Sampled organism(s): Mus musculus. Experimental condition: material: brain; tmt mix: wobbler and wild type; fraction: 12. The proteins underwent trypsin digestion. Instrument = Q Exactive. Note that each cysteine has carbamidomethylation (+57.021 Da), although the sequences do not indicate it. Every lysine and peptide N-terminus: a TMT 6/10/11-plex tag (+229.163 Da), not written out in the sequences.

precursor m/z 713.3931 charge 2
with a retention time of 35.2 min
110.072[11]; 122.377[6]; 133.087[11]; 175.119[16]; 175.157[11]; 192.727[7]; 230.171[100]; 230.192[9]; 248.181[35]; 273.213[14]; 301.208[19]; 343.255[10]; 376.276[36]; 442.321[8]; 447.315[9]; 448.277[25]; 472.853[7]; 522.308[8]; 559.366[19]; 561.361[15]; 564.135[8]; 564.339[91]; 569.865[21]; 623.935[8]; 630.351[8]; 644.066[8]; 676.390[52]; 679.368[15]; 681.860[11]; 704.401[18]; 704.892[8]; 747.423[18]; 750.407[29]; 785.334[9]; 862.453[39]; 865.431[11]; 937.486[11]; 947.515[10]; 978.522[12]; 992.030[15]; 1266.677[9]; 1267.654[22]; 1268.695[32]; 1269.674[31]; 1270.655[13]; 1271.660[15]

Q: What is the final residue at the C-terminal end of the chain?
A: Lysine, written K.

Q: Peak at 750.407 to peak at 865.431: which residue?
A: Gap: 115.024 | Match: aspartate (D) | Residue mass: 115.027

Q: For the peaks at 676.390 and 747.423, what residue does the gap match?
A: With a residue mass of 71.037, alanine (A) matches the gap of 71.033.

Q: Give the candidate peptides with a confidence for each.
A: AFIDAN(+0.98)GMK (99%)

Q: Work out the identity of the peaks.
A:
230.171	cleaved tag
564.339	y3
676.390	b4
862.453	b6
376.276	y1
750.407	y5
448.277	b2
301.208	b1
747.423	b5
561.361	b3
679.368	y4
273.213	a1
978.522	y7
865.431	y6

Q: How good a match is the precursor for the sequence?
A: From the calculated m/z, 713.3942, an error of -1.6 ppm follows.

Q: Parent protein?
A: Cytosolic carboxypeptidase 1 (Agtpbp1, Q641K1), residues 288 to 296.

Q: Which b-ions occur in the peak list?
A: b1, b2, b3, b4, b5 and b6.